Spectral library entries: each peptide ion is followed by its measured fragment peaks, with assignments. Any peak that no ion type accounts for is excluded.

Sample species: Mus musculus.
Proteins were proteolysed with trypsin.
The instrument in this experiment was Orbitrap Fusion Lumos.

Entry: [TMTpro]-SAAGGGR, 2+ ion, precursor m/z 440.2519
591.341   13 b4
534.321   14 b3
488.256   7 y6
463.283   19 b2
400.194   7 y5-NH3
392.246   12 b1
305.214   6 tag ion
272.135   12 y3-NH3
175.119   100 y1
158.092   24 y1-NH3
157.108   5 y1-H2O
112.087   23 immonium R-NH3
Estimated confidence: 98%

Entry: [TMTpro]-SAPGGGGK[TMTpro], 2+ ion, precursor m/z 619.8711
847.495   21 y7
776.458   100 y6
679.405   10 y5
622.384   8 y4
565.363   8 y3
508.341   7 y2
463.283   52 b2
451.320   21 y1
445.273   9 b2-H2O
435.288   16 a2
392.246   42 b1
305.214   30 tag ion
Estimated confidence: 99%

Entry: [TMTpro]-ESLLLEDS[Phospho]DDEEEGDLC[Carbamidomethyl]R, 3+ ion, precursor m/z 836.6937
1550.549   10 y13-H3PO4
1421.508   21 y12-H3PO4
1122.435   15 y9
1007.407   20 y8
989.582   13 b6
989.396   9 y8-H2O
878.366   26 y7
860.539   26 b5
860.354   10 y7-H2O
749.324   25 y6
747.456   100 b4
719.461   10 a4
634.373   83 b3
620.281   36 y5
616.362   11 b3-H2O
606.377   19 a3
521.289   35 b2
448.233   36 y3
434.257   13 b1
335.150   15 y2
318.123   9 y2-NH3
305.215   15 tag ion
243.134   7 internal LE
175.119   16 y1
Estimated confidence: 99%

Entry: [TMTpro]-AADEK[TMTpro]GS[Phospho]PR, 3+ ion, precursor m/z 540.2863
1249.702   59 b7-H3PO4
1180.682   7 b6
959.558   18 y6-H3PO4
830.519   7 y5-H3PO4
562.315   19 b3
376.251   12 b1
305.214   15 tag ion
272.172   100 y2
255.145   8 y2-NH3
175.119   42 y1
Estimated confidence: 99%